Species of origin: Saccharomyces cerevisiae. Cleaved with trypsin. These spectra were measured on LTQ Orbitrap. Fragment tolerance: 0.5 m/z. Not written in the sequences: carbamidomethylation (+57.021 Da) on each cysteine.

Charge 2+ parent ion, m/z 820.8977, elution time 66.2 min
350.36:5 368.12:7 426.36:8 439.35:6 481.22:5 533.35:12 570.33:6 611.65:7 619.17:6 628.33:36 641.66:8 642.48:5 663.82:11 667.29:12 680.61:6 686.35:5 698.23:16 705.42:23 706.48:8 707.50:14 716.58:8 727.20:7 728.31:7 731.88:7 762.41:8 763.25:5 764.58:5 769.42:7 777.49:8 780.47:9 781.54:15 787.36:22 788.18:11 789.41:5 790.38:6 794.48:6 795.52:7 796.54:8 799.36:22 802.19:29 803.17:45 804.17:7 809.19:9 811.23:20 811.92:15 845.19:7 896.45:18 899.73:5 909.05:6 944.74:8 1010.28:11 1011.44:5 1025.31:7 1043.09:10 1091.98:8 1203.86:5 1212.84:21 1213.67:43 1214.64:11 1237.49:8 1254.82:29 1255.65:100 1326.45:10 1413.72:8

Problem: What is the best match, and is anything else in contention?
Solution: INSAPDFTQEDELR(+6)
Confidence in the match: 0.99
Competing matches: none in contention

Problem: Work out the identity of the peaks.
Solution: 368.12 [b4-H2O+], 570.33 [a6+], 628.33 [y10++], 663.82 [y11++], 667.29 [y5+], 707.50 [y12++], 727.20 [b7-H2O+], 764.58 [y13++], 777.49 [y6-H2O+], 795.52 [y6+], 811.92 [p-H2O++], 896.45 [y7+], 1025.31 [y8-H2O+], 1237.49 [y10-H2O+], 1255.65 [y10+], 1326.45 [y11+], 1413.72 [y12+]

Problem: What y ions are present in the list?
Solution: y5, y6, y7, y10, y11, y12 and y13.